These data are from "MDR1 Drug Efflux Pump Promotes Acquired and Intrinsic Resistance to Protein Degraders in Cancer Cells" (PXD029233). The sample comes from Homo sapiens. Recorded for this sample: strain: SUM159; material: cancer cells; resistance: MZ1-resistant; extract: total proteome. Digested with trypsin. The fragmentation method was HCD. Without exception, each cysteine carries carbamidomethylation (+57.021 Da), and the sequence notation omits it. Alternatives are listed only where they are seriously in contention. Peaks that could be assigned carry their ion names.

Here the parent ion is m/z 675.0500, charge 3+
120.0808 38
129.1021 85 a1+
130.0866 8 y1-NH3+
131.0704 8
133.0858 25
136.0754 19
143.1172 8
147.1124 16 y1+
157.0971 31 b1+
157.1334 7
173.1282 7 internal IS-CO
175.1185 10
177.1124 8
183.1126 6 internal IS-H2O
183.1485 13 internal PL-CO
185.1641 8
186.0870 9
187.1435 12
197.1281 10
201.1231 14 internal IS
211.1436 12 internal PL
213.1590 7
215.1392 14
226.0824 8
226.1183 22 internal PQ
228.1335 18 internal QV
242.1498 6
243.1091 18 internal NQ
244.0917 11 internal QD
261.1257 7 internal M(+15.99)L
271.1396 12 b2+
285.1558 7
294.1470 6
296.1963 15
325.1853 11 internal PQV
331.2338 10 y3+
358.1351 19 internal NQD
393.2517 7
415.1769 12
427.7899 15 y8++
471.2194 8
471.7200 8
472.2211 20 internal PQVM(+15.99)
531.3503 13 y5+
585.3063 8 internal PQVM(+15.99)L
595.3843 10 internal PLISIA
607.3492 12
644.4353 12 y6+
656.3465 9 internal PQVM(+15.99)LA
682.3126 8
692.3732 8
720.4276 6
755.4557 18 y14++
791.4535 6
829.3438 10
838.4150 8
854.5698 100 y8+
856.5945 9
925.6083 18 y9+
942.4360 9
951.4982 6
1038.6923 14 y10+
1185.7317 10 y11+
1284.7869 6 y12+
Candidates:
#1 (+43.01)-INQDPQVM(+15.99)LAPLISIALK (0.75)
Measured neutral mass: 2022.128 Da